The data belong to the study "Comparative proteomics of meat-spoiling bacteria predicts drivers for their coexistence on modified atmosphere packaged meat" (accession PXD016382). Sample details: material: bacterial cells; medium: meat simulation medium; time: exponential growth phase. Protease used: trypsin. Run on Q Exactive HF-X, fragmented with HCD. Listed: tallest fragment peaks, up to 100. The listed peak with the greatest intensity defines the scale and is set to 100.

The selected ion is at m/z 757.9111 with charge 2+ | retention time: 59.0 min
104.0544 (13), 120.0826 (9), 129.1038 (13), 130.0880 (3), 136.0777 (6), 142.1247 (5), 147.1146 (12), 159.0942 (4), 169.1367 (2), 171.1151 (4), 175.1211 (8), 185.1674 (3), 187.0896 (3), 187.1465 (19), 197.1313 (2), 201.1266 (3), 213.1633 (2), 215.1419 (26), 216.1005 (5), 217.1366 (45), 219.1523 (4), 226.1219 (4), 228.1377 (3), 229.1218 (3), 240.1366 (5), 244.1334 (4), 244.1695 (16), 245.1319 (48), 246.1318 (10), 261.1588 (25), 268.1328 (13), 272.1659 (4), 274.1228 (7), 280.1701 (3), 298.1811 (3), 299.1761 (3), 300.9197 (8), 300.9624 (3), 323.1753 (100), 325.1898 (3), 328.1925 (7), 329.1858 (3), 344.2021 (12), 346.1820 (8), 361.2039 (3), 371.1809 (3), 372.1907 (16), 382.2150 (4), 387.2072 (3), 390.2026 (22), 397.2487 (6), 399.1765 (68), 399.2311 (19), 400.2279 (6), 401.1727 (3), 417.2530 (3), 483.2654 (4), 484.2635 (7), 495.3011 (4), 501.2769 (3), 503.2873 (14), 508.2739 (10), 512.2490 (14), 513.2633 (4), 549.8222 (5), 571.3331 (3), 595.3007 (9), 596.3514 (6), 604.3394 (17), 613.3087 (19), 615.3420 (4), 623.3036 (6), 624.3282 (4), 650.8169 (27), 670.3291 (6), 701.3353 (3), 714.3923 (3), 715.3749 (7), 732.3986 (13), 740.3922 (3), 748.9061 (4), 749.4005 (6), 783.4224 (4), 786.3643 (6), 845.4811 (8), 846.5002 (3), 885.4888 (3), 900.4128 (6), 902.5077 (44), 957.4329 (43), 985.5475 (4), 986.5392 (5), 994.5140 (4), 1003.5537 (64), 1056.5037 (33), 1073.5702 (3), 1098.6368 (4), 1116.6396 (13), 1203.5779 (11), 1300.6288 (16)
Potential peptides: {"[Gln->pyro-Glu]-QGVMLTGLQTIENK": "firm"}
Chemical formula: C65H111N17O22S; From protein: dextransucrase (KIJ07_01180, A0ABS7V231); Precursor neutral mass: 1513.808 Da; Residues the ladder does not order: Q1-V3
Peak assignments:
| m/z | ion |
|---|---|
| 147.1146 | y1 |
| 261.1588 | y2 |
| 390.2026 | y3 |
| 503.2873 | y4 |
| 604.3394 | y5 |
| 732.3986 | y6 |
| 845.4811 | y7 |
| 902.5077 | y8 |
| 1003.5537 | y9 |
| 1116.6396 | y10 |
| 268.1328 | b3 |
| 399.1765 | b4 |
| 613.3087 | b6 |
| 670.3291 | b7 |
| 783.4224 | b8 |
| 129.1038 | y1-H2O |
| 130.0880 | y1-NH3 |
| 244.1334 | y2-NH3 |
| 372.1907 | y3-H2O |
| 714.3923 | y6-H2O |
| 715.3749 | y6-NH3 |
| 885.4888 | y8-NH3 |
| 985.5475 | y9-H2O |
| 986.5392 | y9-NH3 |
| 1098.6368 | y10-H2O |
| 549.8222 | y10-H2O++ |
| 615.3420 | y11-H2O++ |
| 595.3007 | b6-H2O |
| 994.5140 | b10-H2O |
| 240.1366 | a3 |
| 371.1809 | a4 |
| 748.9061 | precursor-H2O++ |
| 749.4005 | precursor-NH3++ |
| 272.1659 | int(LTG) |
| 299.1761 | int(GLQ) |
| 344.2021 | int(VML) |
| 346.1820 | int(MLT) |
| 104.0544 | imm(M) |